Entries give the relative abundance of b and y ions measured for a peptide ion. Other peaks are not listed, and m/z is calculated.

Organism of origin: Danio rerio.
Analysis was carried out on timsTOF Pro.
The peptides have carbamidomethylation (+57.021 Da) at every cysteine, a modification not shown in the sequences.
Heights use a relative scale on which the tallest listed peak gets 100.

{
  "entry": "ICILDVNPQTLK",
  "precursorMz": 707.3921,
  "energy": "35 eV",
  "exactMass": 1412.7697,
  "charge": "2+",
  "mass_to_charge": [586.356, 700.399, 1027.578, 914.494, 500.290, 274.122, 260.197, 387.206, 1140.662, 799.467],
  "int": [100, 93, 76, 56, 48, 39, 24, 24, 12, 10],
  "annotation": ["y5", "y6", "y9", "y8", "b4", "b2", "y2", "b3", "y10", "y7"]
}

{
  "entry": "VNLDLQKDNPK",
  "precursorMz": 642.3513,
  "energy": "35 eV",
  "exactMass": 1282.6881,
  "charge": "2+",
  "mass_to_charge": [601.330, 358.208, 473.235, 842.473, 729.389, 327.203, 442.230, 214.119, 957.500, 244.166, 683.372, 1040.537, 555.314, 1184.627, 926.494, 811.467, 1070.584],
  "int": [100, 82, 76, 62, 52, 52, 38, 36, 25, 21, 20, 16, 11, 7, 7, 6, 5],
  "annotation": ["y5", "y3", "y4", "y7", "y6", "b3", "b4", "b2", "y8", "y2", "b6", "b9", "b5", "y10", "b8", "b7", "y9"]
}

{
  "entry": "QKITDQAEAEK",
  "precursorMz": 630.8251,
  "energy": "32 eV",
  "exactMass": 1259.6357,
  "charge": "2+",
  "mass_to_charge": [471.293, 790.358, 891.405, 370.245, 347.193, 476.235, 547.272, 675.331, 1004.490, 985.495, 586.320, 1114.537, 1132.584],
  "int": [100, 92, 90, 85, 78, 78, 68, 50, 45, 38, 18, 15, 15],
  "annotation": ["b4", "y7", "y8", "b3", "y3", "y4", "y5", "y6", "y9", "b9", "b5", "b10", "y10"]
}

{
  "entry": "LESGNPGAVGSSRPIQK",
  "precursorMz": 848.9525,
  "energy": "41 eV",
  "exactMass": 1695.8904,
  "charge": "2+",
  "mass_to_charge": [1196.675, 501.230, 330.166, 641.409, 872.495, 388.255, 726.342, 485.308, 243.134, 598.283, 815.473, 728.441, 971.563, 1056.496, 825.410, 1042.600, 882.432, 1099.622],
  "int": [100, 97, 90, 78, 78, 71, 69, 67, 60, 57, 53, 45, 41, 38, 21, 21, 19, 16],
  "annotation": ["y12", "b5", "b3", "y5", "y8", "y3", "b8", "y4", "b2", "b6", "y7", "y6", "y9", "b12", "b9", "y10", "b10", "y11"]
}